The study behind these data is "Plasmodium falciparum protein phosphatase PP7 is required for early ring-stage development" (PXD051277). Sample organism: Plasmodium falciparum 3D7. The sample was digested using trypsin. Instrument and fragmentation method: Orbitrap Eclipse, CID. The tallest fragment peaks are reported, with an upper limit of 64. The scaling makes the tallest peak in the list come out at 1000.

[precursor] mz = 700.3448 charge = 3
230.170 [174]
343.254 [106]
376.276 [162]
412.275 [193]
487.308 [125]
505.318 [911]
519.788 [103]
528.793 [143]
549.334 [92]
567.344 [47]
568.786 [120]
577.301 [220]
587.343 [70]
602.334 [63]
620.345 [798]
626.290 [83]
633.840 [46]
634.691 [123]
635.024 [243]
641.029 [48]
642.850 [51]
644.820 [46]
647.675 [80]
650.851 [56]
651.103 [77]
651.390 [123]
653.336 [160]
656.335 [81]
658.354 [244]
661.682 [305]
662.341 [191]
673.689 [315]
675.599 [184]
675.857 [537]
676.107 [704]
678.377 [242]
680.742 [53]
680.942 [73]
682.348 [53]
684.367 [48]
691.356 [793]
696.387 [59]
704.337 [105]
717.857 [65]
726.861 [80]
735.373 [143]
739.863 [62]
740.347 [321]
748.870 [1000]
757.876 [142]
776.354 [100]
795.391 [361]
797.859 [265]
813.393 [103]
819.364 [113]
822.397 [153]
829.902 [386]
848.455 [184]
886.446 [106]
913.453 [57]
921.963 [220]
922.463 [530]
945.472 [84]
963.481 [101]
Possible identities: {"(tmt)-LS(ph)HEGFRDIDDEK(tmt)": 0.99}
Chemical formula: C82[13C]8H142N21[15N]2O32P
Share of listed intensity explained: 58%
Bonds covered: 10 of 12
Protein: 26S protease regulatory subunit 6A, putative (PF3D7_1130400, Q8II60)
Location: 105-117
Taxon: Plasmodium falciparum
Measured neutral mass: 2098.013 Da
Assigned peaks:
230.170 [174] = intact tag
343.254 [106] = b1
376.276 [162] = y1
412.275 [193] = b2-H3PO4
487.308 [125] = y2-H2O
505.318 [911] = y2
519.788 [103] = b7-H3PO4(2+)
528.793 [143] = unknown
549.334 [92] = b3-H3PO4
567.344 [47] = unknown
568.786 [120] = unknown
577.301 [220] = b8-H3PO4(2+)
587.343 [70] = unknown
602.334 [63] = y3-H2O
620.345 [798] = y3
626.290 [83] = b8(2+)
633.840 [46] = unknown
634.691 [123] = unknown
635.024 [243] = unknown
641.029 [48] = unknown
642.850 [51] = unknown
644.820 [46] = unknown
647.675 [80] = unknown
650.851 [56] = unknown
651.103 [77] = unknown
651.390 [123] = unknown
653.336 [160] = y9-H2O(2+)
656.335 [81] = unknown
658.354 [244] = unknown
661.682 [305] = unknown
662.341 [191] = y9(2+)
673.689 [315] = unknown
675.599 [184] = unknown
675.857 [537] = unknown
676.107 [704] = unknown
678.377 [242] = b4-H3PO4
680.742 [53] = unknown
680.942 [73] = unknown
682.348 [53] = unknown
684.367 [48] = unknown
691.356 [793] = b10-H3PO4(2+)
696.387 [59] = unknown
704.337 [105] = unknown
717.857 [65] = y10-H2O(2+)
726.861 [80] = y10(2+)
735.373 [143] = y4
739.863 [62] = unknown
740.347 [321] = b10(2+)
748.870 [1000] = b11-H3PO4(2+)
757.876 [142] = unknown
776.354 [100] = b4
795.391 [361] = y11(2+)
797.859 [265] = b11(2+)
813.393 [103] = b12-H3PO4(2+)
819.364 [113] = unknown
822.397 [153] = unknown
829.902 [386] = y12-H3PO4(2+)
848.455 [184] = y5
886.446 [106] = unknown
913.453 [57] = unknown
921.963 [220] = unknown
922.463 [530] = unknown
945.472 [84] = y6-H2O
963.481 [101] = y6